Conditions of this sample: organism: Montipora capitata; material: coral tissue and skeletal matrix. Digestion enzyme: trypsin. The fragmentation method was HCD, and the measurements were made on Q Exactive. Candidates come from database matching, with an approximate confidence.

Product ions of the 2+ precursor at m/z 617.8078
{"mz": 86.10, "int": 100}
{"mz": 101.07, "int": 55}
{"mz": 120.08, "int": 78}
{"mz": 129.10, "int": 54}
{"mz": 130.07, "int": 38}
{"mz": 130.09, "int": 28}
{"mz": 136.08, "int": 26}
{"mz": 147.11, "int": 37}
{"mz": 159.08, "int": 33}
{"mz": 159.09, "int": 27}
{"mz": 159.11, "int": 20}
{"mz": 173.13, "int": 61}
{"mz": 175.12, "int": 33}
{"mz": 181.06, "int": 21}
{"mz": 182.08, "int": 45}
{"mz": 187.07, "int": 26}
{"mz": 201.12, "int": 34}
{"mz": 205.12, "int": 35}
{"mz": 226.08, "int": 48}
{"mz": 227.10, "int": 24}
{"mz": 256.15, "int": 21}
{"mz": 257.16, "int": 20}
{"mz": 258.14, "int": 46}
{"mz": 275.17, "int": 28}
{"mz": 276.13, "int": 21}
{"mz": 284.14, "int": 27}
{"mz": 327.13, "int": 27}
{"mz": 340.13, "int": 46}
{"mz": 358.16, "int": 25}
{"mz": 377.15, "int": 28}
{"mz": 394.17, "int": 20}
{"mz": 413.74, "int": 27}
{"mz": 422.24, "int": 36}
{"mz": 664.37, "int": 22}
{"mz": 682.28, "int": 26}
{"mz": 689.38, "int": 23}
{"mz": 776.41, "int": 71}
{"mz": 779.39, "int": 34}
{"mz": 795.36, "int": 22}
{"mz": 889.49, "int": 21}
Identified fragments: 86.10 is immonium L/I, 101.07 is a1, 120.08 is immonium F, 129.10 is y1-H2O, 130.09 is y1-NH3, 147.11 is y1, 226.08 is b2-NH3, 257.16 is y2-H2O, 258.14 is y2-NH3, 275.17 is y2, 276.13 is FQ internal, 340.13 is b3-NH3, 358.16 is DEL internal, 422.24 is y3, 664.37 is y5, 682.28 is b6-H2O, 779.39 is y6, 795.36 is b7-H2O
Peptide call: QNNVDELFQK
Match probability: 0.99
Modifications: none
Elemental formula: C53H83N15O19
Monoisotopic mass: 1233.5990 Da
Precursor error: +1.7 ppm
Share of listed intensity explained: 51%